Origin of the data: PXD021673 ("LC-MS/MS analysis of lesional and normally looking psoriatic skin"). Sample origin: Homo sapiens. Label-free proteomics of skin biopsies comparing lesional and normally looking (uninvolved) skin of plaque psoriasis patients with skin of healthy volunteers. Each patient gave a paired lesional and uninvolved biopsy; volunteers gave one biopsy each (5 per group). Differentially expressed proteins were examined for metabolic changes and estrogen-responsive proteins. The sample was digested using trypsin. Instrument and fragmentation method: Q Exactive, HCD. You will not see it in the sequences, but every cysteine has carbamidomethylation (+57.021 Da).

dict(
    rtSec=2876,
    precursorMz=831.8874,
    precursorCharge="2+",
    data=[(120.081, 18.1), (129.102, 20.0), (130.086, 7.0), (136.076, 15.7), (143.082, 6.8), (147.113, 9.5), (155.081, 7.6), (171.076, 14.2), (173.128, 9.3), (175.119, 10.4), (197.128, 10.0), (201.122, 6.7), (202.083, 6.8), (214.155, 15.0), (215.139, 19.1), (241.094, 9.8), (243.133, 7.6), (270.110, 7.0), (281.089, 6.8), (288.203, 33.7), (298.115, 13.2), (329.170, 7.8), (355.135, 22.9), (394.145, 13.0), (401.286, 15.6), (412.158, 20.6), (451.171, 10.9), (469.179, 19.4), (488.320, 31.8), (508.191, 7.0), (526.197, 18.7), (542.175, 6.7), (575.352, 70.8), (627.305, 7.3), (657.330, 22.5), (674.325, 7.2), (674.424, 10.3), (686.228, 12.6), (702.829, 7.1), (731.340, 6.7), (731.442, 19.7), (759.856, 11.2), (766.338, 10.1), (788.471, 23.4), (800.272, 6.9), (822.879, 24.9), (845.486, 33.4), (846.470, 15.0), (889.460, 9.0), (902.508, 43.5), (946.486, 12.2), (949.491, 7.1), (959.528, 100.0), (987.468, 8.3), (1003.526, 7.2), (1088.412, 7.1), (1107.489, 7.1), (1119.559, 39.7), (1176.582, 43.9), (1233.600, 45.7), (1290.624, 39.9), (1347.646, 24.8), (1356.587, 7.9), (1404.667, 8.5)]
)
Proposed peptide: SGGGGGGGGCGGGGGVSSLRI
Confidence: 99%
Lower-ranked matches: none
Modifications: only the fixed ones
Formula: C63H107N25O26S
Intensity explained: 68%
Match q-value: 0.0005
From protein: Keratin, type I cytoskeletal 10 (KRT10, P13645)
Taxon: Homo sapiens
Measured neutral mass: 1661.760 Da
Order not shown by the fragments: S1-G2
Fragment assignments: 959.528 y11, 575.352 y5, 1233.600 y14, 1176.582 y13, 902.508 y10, 1290.624 y15, 1119.559 y12, 288.203 y2, 845.486 y9, 488.320 y4, 822.879 precursor-H2O 2+, 1347.646 y16, 355.135 b6-H2O, 412.158 b7-H2O, 731.442 y7, 469.179 b8-H2O, 526.197 b9-H2O, 401.286 y3, 298.115 b5-H2O, 686.228 b10-H2O, 759.856 y19 2+, 674.424 y6, 766.338 b20 2+, 241.094 b4-H2O, 173.128 int. SL-CO, 1404.667 y17, 674.325 y16 2+, 1088.412 b16, 800.272 b12-H2O, 202.083 b3, 201.122 int. SL